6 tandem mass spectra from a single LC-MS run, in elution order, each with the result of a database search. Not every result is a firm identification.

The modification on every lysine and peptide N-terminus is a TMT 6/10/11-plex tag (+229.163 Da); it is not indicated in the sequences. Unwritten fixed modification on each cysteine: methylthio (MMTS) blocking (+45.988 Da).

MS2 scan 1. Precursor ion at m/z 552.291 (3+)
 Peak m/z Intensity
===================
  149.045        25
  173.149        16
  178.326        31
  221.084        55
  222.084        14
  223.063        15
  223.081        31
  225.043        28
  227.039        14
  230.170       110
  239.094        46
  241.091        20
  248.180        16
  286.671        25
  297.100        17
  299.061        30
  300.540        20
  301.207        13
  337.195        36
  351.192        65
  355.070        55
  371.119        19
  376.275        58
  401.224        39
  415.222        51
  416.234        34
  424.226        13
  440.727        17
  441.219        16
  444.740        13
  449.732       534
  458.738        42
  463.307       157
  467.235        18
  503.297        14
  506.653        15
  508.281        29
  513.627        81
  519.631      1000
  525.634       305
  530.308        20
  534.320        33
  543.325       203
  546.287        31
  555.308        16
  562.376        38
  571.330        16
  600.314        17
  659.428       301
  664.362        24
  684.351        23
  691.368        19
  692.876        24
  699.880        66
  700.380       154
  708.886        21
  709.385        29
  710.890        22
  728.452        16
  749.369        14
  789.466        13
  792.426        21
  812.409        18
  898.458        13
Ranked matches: {"ADREQS[Phospho]PVSK": "confident"}
Fragment matches: y1 +K at 376.275 | y2 +S at 463.307 | y3 +V at 562.376 | y4 +P at 659.428 | b1 +A at 301.207 | b2 +D at 416.234 | b3 2+ +R at 286.671 | b4 2+ +E at 351.192 | b5 2+ +Q at 415.222 | y5-H3PO4 at 728.452 | y8-H3PO4 2+ at 571.330 | b3-NH3 at 555.308 | b4-NH3 at 684.351 | b5-NH3 at 812.409 | b6-H3PO4 at 898.458 | b6-H3PO4 2+ at 449.732 | parent-H3PO4 3+ at 519.631 | parent-H2O 3+ at 546.287 | intact tag at 230.170

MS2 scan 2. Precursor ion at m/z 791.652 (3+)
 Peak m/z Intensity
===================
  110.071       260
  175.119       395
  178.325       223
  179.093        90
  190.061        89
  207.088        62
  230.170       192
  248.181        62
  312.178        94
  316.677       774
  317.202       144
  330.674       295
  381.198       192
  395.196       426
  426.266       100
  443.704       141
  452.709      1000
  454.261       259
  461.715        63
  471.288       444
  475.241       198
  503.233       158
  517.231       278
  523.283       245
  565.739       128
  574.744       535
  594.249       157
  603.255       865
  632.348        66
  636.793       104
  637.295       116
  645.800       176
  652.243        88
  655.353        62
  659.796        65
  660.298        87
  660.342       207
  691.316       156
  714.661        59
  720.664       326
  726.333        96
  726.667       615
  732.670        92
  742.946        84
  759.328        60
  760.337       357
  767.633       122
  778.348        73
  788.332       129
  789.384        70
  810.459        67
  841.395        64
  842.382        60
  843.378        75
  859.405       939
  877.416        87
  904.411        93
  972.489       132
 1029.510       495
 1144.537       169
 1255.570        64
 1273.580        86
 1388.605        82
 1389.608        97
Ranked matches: {"SHS[Phospho]HEDEDGIVS[Phospho]SEYHR": "probable"}
Fragment matches: y1 +R at 175.119 | y2 +H at 312.178 | y3 +Y at 475.241 | y5 +SE at 691.316 | b1 +S at 317.202 | b2 +H at 454.261 | b9 2+ at 652.243 | y6-H3PO4 at 760.337 | y7-H3PO4 at 859.405 | y8-H3PO4 at 972.489 | y9-H3PO4 at 1029.510 | y10-H3PO4 at 1144.537 | y11-H3PO4 at 1273.580 | y11-H3PO4 2+ at 637.295 | y12-H3PO4 at 1388.605 | y13-H3PO4 2+ at 759.328 | b3-H3PO4 at 523.283 | b3-H2O at 603.255 | b4-H3PO4 at 660.342 | b4-H3PO4 2+ at 330.674 | b5-H3PO4 at 789.384 | b5-H3PO4 2+ at 395.196 | b6-H3PO4 at 904.411 | b6-H3PO4 2+ at 452.709 | b7-H3PO4 2+ at 517.231 | b8-H3PO4 2+ at 574.744 | b10-H3PO4 2+ at 659.796 | a2 at 426.266 | immonium H at 110.071 | intact tag at 230.170 | b10-H3PO4 2+ iso1 at 660.298 | y12-H3PO4 iso1 at 1389.608

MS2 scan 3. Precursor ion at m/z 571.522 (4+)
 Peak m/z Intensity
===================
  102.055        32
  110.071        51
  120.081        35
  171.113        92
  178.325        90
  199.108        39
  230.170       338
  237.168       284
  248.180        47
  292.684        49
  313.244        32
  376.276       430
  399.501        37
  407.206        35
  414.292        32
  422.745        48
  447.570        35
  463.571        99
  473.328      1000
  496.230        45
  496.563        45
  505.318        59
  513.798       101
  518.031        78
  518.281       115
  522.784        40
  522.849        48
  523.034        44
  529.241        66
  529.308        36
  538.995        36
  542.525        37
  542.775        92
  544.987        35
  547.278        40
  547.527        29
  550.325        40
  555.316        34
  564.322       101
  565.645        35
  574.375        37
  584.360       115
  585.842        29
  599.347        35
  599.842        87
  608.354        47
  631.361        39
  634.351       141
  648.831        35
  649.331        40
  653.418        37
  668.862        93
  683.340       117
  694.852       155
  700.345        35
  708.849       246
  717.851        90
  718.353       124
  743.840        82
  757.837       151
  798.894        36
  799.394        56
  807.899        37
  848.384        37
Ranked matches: {"AQATSRLS[Phospho]TAS[Phospho]CPTPK": "likely", "AQATS[Phospho]RLSTAS[Phospho]CPTPK": "unlikely"}
The fragments leave the site open.
Fragment matches for the first candidate: y1 +K at 376.276 | y2 +P at 473.328 | y2 2+ at 237.168 | y3 +T at 574.375 | b6 2+ at 422.745 | b10 2+ at 648.831 | y4-H2O at 653.418 | b8-H3PO4 2+ at 513.798 | b9-H3PO4 2+ at 564.322 | b10-H3PO4 2+ at 599.842 | b11-H3PO4 2+ at 683.340 | b12-H3PO4 2+ at 757.837 | int PT-CO at 171.113 | int PT at 199.108 | intact tag at 230.170 | b10 2+ iso1 at 649.331

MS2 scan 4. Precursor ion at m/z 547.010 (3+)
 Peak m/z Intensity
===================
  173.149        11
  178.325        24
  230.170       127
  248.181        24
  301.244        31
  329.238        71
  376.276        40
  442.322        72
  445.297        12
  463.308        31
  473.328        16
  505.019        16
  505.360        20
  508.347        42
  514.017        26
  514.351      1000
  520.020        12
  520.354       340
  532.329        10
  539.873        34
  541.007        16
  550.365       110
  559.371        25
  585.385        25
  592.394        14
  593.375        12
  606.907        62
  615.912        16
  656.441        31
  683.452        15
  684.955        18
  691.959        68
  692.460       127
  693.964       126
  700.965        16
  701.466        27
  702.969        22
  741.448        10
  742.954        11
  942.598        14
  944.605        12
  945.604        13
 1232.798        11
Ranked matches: {"VLPLKS[Phospho]SK": "confident"}
Fragment matches: y1 +K at 376.276 | y2 +S at 463.308 | b1 +V at 329.238 | b2 +L at 442.322 | b5 2+ +PLK at 505.360 | y2-H2O at 445.297 | y3-H3PO4 at 532.329 | y6-H3PO4 2+ at 550.365 | y7-H3PO4 2+ at 606.907 | b6-H3PO4 2+ at 539.873 | a1 at 301.244 | parent-H3PO4 3+ at 514.351 | parent-H2O 3+ at 541.007 | intact tag at 230.170

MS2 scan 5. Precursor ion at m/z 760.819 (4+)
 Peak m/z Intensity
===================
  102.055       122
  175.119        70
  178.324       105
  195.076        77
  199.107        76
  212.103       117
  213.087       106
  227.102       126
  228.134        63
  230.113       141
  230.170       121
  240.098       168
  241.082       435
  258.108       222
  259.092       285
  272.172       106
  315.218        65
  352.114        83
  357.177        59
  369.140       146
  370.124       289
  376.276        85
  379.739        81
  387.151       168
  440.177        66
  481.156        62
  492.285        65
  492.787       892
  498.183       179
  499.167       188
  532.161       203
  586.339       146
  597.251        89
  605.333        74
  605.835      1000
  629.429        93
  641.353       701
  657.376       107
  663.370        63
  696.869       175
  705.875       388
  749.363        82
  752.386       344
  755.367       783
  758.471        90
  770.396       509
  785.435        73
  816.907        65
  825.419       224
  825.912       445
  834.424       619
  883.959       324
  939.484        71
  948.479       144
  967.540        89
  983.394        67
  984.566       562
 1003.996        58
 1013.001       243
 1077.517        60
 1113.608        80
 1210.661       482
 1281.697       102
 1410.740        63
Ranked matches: {"VQEAQDS[Phospho]DSDTEGGATGGEAEM[Oxidation]DFLR": "unlikely", "VQEAQDSDS[Phospho]DTEGGATGGEAEM[Oxidation]DFLR": "unlikely", "VQEAQDSDSDTEGGAT[Phospho]GGEAEM[Oxidation]DFLR": "unlikely", "VQEAQDSDSDT[Phospho]EGGATGGEAEM[Oxidation]DFLR": "unlikely"}
The fragments leave the site open.
Fragment matches for the first candidate: y1 +R at 175.119 | b3 +VQE at 586.339 | b4 +A at 657.376 | b5 +Q at 785.435 | immonium E at 102.055 | intact tag at 230.170

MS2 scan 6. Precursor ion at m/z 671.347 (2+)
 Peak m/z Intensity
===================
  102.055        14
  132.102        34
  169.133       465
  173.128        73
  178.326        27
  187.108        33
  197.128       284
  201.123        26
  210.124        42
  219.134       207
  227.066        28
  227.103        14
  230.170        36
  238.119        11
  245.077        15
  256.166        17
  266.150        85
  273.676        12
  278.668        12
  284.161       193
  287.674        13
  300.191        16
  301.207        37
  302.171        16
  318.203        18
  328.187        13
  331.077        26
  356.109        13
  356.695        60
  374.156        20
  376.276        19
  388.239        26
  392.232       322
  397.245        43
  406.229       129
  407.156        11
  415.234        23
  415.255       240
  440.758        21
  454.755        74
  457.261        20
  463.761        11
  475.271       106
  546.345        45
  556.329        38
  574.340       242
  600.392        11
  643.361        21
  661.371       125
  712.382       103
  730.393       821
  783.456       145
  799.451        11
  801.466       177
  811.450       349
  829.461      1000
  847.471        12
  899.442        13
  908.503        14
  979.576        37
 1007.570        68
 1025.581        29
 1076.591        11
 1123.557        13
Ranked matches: {"ASSVSS[Phospho]VPVSI": "confident"}
Fragment matches: y1 +I at 132.102 | y2 +S at 219.134 | y3 +V at 318.203 | y4 +P at 415.255 | b1 +A at 301.207 | b2 +S at 388.239 | b3 +S at 475.271 | b4 +V at 574.340 | b5 +S at 661.371 | b9 at 1123.557 | y2-H2O at 201.123 | y3-H2O at 300.191 | y4-H2O at 397.245 | b3-H2O at 457.261 | b4-H2O at 556.329 | b5-H2O at 643.361 | b6-H3PO4 at 730.393 | b7-H3PO4 at 829.461 | b9-H3PO4 at 1025.581 | a4 at 546.345 | int VP-CO at 169.133 | int SV at 187.108 | int VP at 197.128 | int PVS-H2O at 266.150 | int PVS at 284.161 | intact tag at 230.170

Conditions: The sample under study is from Mus musculus. Digestion enzyme: trypsin. The mass spectrometer used for acquisition was Orbitrap Fusion Lumos.